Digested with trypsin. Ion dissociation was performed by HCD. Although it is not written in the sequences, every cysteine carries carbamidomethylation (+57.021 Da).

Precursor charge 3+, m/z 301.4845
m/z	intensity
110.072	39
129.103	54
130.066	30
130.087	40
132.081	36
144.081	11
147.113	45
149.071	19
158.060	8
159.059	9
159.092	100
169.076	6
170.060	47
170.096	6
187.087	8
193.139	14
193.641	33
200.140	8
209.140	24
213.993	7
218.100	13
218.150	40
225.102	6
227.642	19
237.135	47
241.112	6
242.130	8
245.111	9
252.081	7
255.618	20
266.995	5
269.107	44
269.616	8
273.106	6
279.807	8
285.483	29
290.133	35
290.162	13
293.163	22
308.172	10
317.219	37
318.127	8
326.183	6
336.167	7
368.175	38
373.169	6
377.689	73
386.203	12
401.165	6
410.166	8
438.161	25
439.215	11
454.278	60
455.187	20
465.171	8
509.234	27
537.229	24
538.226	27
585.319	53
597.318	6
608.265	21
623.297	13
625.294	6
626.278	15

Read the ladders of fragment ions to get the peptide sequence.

Taking the precursor at m/z 301.4845 with its charge of 3+, we get a neutral mass of 901.432 Da.

With water plus a proton (19.018) as the starting point, the y ladder from the C-terminus reads:
y1 147.113: +128.095 = K
y2 218.150: +71.037 = A
y3 317.219: +99.069 = V
y4 454.278: +137.059 = H
y5 585.319: +131.041 = M
Going from the last y ion to the whole peptide (MH+): 317.12 = a gap that could be M + W

The steps fix [gap 317.12]MHVAK, where a mass stands for residues that they leave open.

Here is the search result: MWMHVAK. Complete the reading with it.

317.12 = MW (calculated 317.120)
Peptide mass: 901.430 Da (calculated).

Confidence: 0.99
Assigned peaks: immonium H (110.072) | y(1)-H2O (129.103) | y(1)-NH3 (130.087) | y(1) (147.113) | immonium W (159.092) | y(2)-H2O (200.140) | int HV-CO (209.140) | y(2) (218.150) | y(4)^2+ (227.642) | int HV (237.135) | int MH-CO (241.112) | int MH (269.107) | a(2) (290.133) | y(5)^2+ (293.163) | int HVA (308.172) | y(3) (317.219) | b(2) (318.127) | int MHV (368.175) | y(6)-NH3^2+ (377.689) | y(6)^2+ (386.203) | int MHVA (439.215) | y(4) (454.278) | int WMH (455.187) | y(5) (585.319)